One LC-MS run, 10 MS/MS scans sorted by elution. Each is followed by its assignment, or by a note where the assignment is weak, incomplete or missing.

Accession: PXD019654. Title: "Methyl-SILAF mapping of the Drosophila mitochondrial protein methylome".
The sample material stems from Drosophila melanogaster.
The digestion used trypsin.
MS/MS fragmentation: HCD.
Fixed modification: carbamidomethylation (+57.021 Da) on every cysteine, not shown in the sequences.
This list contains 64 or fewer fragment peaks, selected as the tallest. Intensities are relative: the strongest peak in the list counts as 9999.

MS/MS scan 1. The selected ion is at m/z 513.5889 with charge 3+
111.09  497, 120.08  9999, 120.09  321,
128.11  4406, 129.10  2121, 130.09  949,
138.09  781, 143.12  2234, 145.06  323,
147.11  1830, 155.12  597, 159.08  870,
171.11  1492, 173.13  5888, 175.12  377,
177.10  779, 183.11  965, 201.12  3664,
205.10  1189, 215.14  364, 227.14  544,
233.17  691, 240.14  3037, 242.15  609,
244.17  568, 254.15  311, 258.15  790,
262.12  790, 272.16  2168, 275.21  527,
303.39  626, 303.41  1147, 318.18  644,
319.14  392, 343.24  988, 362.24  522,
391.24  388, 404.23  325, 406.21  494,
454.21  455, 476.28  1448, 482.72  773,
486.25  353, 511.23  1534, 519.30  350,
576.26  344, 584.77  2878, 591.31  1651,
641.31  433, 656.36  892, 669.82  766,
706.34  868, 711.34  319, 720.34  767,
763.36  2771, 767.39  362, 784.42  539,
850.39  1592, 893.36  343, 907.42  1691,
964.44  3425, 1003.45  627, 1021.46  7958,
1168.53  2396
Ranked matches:
1. VTGLFGGGSGDDNSKK (leaning)
Peak identities:
| m/z | ion |
|---|---|
| 147.11 | y1 +K |
| 275.21 | y2 +K |
| 362.24 | y3 +S |
| 476.28 | y4 +N |
| 591.31 | y5 +D |
| 706.34 | y6 +D |
| 763.36 | y7 +G |
| 850.39 | y8 +S |
| 907.42 | y9 +G |
| 454.21 | y9++ |
| 964.44 | y10 +G |
| 482.72 | y10++ |
| 1021.46 | y11 +G |
| 511.23 | y11++ |
| 1168.53 | y12 +F |
| 584.77 | y12++ |
| 641.31 | y13++ +L |
| 669.82 | y14++ +G |
| 720.34 | y15++ +T |
| 201.12 | b2 +VT |
| 258.15 | b3 +G |
| 129.10 | y1-H2O |
| 130.09 | y1-NH3 |
| 1003.45 | y11-H2O |
| 711.34 | y15-H2O++ |
| 183.11 | b2-H2O |
| 240.14 | b3-H2O |
| 173.13 | a2 |
| 143.12 | GL-CO internal |
| 145.06 | GS internal |
| 159.08 | TG internal |
| 171.11 | GL internal |
| 177.10 | FG-CO internal |
| 205.10 | FG internal |
| 254.15 | TGL-H2O internal |
| 262.12 | FGG internal |
| 272.16 | TGL internal |
| 318.18 | GLF internal |
| 319.14 | FGGG internal |
| 120.08 | imm. F |

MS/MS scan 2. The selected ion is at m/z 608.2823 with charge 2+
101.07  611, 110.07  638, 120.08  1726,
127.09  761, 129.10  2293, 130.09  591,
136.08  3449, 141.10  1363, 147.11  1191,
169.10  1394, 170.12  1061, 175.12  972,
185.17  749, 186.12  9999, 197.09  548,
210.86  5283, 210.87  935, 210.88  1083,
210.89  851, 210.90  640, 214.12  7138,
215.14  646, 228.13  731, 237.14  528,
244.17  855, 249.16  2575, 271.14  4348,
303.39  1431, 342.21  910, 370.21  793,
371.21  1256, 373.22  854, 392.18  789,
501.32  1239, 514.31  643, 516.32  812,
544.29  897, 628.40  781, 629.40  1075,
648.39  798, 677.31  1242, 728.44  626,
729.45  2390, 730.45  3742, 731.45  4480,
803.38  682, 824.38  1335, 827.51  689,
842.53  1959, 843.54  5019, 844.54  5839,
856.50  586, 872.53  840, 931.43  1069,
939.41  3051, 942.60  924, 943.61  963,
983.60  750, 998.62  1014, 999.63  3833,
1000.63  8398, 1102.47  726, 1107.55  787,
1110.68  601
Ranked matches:
1. IYDFGSEEQK (fairly confident)
Peak identities:
| m/z | ion |
|---|---|
| 147.11 | y1 +K |
| 677.31 | y6 |
| 824.38 | y7 +F |
| 939.41 | y8 +D |
| 1102.47 | y9 +Y |
| 392.18 | b3 +IYD |
| 129.10 | y1-H2O |
| 130.09 | y1-NH3 |
| 249.16 | a2 |
| 101.07 | imm. Q |
| 120.08 | imm. F |
| 136.08 | imm. Y |

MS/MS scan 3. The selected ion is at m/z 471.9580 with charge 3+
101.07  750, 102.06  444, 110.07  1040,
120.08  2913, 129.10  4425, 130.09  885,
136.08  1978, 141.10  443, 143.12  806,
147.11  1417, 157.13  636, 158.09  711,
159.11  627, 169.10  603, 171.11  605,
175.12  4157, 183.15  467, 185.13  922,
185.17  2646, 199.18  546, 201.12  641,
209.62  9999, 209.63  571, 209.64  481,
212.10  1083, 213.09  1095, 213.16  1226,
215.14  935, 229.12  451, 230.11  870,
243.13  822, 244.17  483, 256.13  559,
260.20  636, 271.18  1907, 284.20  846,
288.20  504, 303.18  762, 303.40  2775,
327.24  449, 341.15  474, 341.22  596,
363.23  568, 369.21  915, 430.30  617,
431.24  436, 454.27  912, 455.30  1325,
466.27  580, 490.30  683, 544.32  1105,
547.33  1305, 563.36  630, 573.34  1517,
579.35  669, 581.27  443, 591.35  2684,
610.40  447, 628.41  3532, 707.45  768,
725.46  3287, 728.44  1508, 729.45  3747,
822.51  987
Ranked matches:
1. KVVYTPPPTGILK selected as M+1 (confident)
Peak identities:
| m/z | ion |
|---|---|
| 147.11 | y1 +K |
| 260.20 | y2 +L |
| 430.30 | y4 +GI |
| 628.41 | y6 +PT |
| 725.46 | y7 +P |
| 363.23 | y7++ |
| 822.51 | y8 +P |
| 327.24 | b3 +KVV |
| 490.30 | b4 +Y |
| 591.35 | b5 +T |
| 129.10 | y1-H2O |
| 130.09 | y1-NH3 |
| 610.40 | y6-H2O |
| 707.45 | y7-H2O |
| 573.34 | b5-H2O |
| 563.36 | a5 |
| 256.13 | PTG internal |
| 284.20 | GIL internal |
| 369.21 | PTGI internal |
| 466.27 | PPTGI internal |
| 579.35 | PPTGIL internal |
| 136.08 | imm. Y |

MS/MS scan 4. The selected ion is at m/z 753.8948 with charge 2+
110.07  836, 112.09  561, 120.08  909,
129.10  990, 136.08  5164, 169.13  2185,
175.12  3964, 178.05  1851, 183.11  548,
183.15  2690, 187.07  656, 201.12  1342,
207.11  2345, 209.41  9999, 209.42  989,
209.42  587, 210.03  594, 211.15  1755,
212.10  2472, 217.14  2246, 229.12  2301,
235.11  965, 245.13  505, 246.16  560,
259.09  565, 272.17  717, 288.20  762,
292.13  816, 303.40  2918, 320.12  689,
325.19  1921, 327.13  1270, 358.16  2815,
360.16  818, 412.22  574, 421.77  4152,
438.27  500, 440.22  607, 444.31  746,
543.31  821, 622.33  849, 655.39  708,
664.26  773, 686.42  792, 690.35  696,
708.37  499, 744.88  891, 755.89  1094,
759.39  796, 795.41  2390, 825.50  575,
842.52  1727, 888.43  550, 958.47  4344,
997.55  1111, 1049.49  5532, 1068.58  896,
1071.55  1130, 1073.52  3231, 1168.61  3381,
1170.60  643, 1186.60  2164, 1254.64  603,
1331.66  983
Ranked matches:
1. SFGEAGDGLVELRR selected as M+1 (fairly confident)
Peak identities:
| m/z | ion |
|---|---|
| 175.12 | y1 +R |
| 444.31 | y3 +LR |
| 842.52 | y7 |
| 421.77 | y7++ |
| 543.31 | y10++ +AGD |
| 235.11 | b2 +SF |
| 292.13 | b3 +G |
| 664.26 | b7 |
| 1331.66 | b13 |
| 655.39 | y5-NH3 |
| 825.50 | y7-NH3 |
| 997.55 | y9-NH3 |
| 1068.58 | y10-NH3 |
| 1254.64 | y12-NH3 |
| 207.11 | a2 |
| 744.88 | precursor-NH3++ |
| 112.09 | imm. R-NH3 |
| 120.08 | imm. F |

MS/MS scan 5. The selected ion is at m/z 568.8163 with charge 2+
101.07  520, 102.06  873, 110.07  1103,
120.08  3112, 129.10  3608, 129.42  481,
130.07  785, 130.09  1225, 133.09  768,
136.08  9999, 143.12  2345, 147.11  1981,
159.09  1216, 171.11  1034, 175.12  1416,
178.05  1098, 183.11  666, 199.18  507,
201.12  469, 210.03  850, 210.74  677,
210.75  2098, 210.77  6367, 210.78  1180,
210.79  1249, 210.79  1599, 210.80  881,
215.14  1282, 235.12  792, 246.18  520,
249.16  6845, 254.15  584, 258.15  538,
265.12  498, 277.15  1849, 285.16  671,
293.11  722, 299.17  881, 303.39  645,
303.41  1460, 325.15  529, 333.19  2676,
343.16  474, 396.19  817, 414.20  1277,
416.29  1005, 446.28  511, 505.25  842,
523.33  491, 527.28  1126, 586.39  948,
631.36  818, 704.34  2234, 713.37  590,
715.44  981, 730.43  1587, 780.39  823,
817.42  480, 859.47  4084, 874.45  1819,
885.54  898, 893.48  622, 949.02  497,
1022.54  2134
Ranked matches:
1. LYEVNALWK selected as M+1 (confident)
Peak identities:
| m/z | ion |
|---|---|
| 147.11 | y1 +K |
| 333.19 | y2 +W |
| 446.28 | y3 +L |
| 631.36 | y5 +NA |
| 730.43 | y6 +V |
| 859.47 | y7 +E |
| 1022.54 | y8 +Y |
| 277.15 | b2 +LY |
| 129.10 | y1-H2O |
| 130.09 | y1-NH3 |
| 249.16 | a2 |
| 285.16 | VNA internal |
| 299.17 | NAL internal |
| 325.15 | EVN-H2O internal |
| 343.16 | EVN internal |
| 414.20 | EVNA internal |
| 102.06 | imm. E |
| 136.08 | imm. Y |
| 159.09 | imm. W |

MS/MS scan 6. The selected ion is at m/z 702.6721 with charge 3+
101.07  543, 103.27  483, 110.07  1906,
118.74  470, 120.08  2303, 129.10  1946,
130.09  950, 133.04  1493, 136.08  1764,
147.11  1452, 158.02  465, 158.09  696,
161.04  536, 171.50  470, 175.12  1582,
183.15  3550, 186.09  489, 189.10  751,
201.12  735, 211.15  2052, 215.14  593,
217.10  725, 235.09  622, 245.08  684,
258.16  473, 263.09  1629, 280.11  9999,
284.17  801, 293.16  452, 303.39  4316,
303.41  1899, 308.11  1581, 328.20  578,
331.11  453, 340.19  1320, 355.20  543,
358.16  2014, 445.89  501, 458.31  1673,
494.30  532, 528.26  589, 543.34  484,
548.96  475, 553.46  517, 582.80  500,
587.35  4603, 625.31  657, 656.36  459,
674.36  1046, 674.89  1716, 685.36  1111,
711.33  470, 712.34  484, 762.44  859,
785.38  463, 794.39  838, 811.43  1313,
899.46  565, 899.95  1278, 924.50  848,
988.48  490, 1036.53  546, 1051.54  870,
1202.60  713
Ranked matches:
1. CFPLEANADYLHGVSFHK selected as M+1 (fairly confident)
Peak identities:
| m/z | ion |
|---|---|
| 147.11 | y1 +K |
| 284.17 | y2 +H |
| 674.36 | y6 |
| 811.43 | y7 +H |
| 924.50 | y8 +L |
| 1202.60 | y10 +DY |
| 794.39 | y14++ |
| 899.46 | y16++ +PL |
| 308.11 | b2 +CF |
| 129.10 | y1-H2O |
| 130.09 | y1-NH3 |
| 656.36 | y6-H2O |
| 785.38 | y14-H2O++ |
| 133.04 | a1 |
| 280.11 | a2 |
| 340.19 | PLE internal |
| 110.07 | imm. H |
| 120.08 | imm. F |
| 136.08 | imm. Y |

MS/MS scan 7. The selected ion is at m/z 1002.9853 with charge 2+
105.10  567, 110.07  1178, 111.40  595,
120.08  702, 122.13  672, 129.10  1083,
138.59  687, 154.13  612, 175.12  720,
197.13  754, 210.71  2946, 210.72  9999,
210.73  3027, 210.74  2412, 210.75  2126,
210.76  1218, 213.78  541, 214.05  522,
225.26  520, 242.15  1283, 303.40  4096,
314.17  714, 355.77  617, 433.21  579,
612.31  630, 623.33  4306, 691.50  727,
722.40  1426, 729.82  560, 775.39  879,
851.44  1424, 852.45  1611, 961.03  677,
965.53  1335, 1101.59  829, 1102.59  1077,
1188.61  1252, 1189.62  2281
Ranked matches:
1. QLDEDDVSHIEVPFFGR selected as M+2 (fairly confident)
Peak identities:
| m/z | ion |
|---|---|
| 175.12 | y1 +R |
| 623.33 | y5 |
| 722.40 | y6 +V |
| 851.44 | y7 +E |
| 1101.59 | y9 +HI |
| 1188.61 | y10 +S |
| 242.15 | b2 +QL |
| 110.07 | imm. H |
| 120.08 | imm. F |
| 852.45 | y7 isotope |
| 1102.59 | y9 isotope |
| 1189.62 | y10 isotope |

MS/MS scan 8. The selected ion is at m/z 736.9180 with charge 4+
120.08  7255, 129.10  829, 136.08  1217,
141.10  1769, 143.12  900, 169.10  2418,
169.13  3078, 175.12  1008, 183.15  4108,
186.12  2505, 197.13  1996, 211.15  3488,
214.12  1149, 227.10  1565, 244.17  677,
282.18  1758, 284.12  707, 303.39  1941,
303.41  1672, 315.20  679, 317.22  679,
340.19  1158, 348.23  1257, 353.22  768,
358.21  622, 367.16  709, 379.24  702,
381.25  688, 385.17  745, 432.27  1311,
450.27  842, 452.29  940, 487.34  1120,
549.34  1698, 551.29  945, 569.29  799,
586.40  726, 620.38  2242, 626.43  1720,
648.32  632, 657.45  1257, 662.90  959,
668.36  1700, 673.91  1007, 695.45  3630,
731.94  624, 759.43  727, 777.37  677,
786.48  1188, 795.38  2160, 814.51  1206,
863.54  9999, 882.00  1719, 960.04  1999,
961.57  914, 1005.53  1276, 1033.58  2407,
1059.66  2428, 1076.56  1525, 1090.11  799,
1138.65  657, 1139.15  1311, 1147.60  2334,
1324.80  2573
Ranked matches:
1. TGPELAVPLFGVTEAHPLSQLEAVLAKR selected as M+1 (fairly confident)
Peak identities:
| m/z | ion |
|---|---|
| 175.12 | y1 +R |
| 487.34 | y4 +LAK |
| 586.40 | y5 +V |
| 657.45 | y6 +A |
| 786.48 | y7 +E |
| 1324.80 | y12 |
| 662.90 | y12++ |
| 882.00 | y16++ |
| 960.04 | y18++ +GV |
| 1033.58 | y19++ +F |
| 1090.11 | y20++ +L |
| 1138.65 | y21++ +P |
| 759.43 | y21+++ |
| 385.17 | b4 |
| 569.29 | b6 +LA |
| 668.36 | b7 +V |
| 367.16 | b4-H2O |
| 551.29 | b6-H2O |
| 284.12 | GPE internal |
| 340.19 | PEL internal |
| 358.21 | PLF internal |
| 381.25 | LAVP internal |
| 120.08 | imm. F |
| 1139.15 | y21++ isotope |

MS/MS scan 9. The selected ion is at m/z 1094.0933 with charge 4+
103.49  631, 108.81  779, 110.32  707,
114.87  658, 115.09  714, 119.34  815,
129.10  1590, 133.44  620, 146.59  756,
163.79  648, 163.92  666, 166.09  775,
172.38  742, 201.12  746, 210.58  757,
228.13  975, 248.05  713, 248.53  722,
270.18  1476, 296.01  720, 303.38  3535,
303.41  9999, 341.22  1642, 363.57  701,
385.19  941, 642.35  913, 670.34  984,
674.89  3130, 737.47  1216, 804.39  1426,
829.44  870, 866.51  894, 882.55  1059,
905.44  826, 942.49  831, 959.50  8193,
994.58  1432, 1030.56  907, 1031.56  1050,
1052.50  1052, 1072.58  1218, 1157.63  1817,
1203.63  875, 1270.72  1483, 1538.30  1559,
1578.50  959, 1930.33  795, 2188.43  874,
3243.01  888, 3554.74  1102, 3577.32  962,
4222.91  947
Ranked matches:
1. VGLLDGDIFGPTIPLLMNVHGEPVVNDKNLMIPPQNYNVK selected as M+2 (tentative)
Peak identities:
| m/z | ion |
|---|---|
| 959.50 | y8 |
| 1072.58 | y9 +I |
| 1203.63 | y10 +M |
| 270.18 | b3 +VGL |
| 670.34 | b7 |
| 129.10 | a2 |
| 642.35 | a7 |

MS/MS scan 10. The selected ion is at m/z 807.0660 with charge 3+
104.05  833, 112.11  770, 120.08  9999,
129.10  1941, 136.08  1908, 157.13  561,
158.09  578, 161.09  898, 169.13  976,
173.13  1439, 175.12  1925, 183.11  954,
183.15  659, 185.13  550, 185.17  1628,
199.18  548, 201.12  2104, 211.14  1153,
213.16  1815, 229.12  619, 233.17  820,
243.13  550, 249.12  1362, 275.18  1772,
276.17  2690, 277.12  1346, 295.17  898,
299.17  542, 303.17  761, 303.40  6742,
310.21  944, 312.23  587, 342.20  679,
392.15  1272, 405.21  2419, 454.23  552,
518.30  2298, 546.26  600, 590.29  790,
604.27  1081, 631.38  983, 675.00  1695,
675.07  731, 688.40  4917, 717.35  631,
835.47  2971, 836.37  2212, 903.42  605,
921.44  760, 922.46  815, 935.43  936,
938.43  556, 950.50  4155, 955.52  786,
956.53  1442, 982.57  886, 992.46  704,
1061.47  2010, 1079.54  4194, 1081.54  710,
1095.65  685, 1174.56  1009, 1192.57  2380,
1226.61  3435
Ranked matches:
1. KAGGEFMDVGSLFEDFGLIETR selected as M+1 (confident)
Peak identities:
| m/z | ion |
|---|---|
| 175.12 | y1 +R |
| 276.17 | y2 +T |
| 405.21 | y3 +E |
| 518.30 | y4 +I |
| 631.38 | y5 +L |
| 688.40 | y6 +G |
| 835.47 | y7 +F |
| 950.50 | y8 +D |
| 1079.54 | y9 +E |
| 1226.61 | y10 +F |
| 590.29 | b6 |
| 836.37 | b8 +MD |
| 935.43 | b9 +V |
| 992.46 | b10 +G |
| 1192.57 | b12 +SL |
| 158.09 | y1-NH3 |
| 183.11 | b2-NH3 |
| 1061.47 | b11-H2O |
| 1174.56 | b12-H2O |
| 173.13 | SL-CO internal |
| 201.12 | SL internal |
| 243.13 | IE internal |
| 249.12 | EF-CO internal |
| 277.12 | EF internal |
| 392.15 | FED internal |
| 104.05 | imm. M |
| 120.08 | imm. F |